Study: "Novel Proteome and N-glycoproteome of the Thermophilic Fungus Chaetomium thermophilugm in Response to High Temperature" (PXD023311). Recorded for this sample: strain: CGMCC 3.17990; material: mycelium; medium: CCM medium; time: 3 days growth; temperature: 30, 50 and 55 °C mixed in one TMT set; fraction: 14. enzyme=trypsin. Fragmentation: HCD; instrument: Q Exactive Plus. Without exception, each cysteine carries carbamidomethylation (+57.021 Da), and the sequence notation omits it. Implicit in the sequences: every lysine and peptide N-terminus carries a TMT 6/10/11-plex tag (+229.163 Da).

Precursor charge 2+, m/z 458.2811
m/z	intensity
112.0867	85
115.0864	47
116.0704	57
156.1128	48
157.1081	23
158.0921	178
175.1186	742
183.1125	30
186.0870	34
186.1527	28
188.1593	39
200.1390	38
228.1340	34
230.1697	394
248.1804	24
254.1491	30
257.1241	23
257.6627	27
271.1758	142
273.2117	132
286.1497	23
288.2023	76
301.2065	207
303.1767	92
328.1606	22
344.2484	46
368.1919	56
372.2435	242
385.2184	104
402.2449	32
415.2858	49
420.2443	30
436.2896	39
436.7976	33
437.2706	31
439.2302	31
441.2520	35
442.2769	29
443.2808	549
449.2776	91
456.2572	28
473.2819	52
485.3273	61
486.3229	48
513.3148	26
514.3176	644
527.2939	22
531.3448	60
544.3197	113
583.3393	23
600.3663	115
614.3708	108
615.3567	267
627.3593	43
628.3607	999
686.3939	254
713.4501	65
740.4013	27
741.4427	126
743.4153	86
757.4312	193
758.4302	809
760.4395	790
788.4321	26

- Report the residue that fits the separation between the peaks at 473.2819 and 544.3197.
  Gap: 71.0378 | Match: alanine (A) | Residue mass: 71.0371

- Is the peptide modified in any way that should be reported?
  No.

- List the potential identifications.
  AAAANLR (99%)

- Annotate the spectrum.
  y1 (175.1186), y2 (288.2023), y3 (402.2449), y4 (473.2819), y5 (544.3197), y6 (615.3567), b1 (301.2065), b2 (372.2435), b3 (443.2808), b4 (514.3176), b5 (628.3607), b6 (741.4427), y1-H2O (157.1081), y1-NH3 (158.0921), y2-NH3 (271.1758), y3-NH3 (385.2184), y4-NH3 (456.2572), y5-NH3 (527.2939), a1 (273.2117), a2 (344.2484), a3 (415.2858), a4 (486.3229), a5 (600.3663), a6 (713.4501), precursor-H2O++ (449.2776), int(AN) (186.0870), int(NL-CO) (200.1390), int(NL) (228.1340), int(AAN) (257.1241), int(AAAN) (328.1606), Imm-R-NH3 (112.0867), tag ion (230.1697)

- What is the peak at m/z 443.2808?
  Peak m/z 443.2808 -> b3: the first 3 residues (AAA), charge 1+.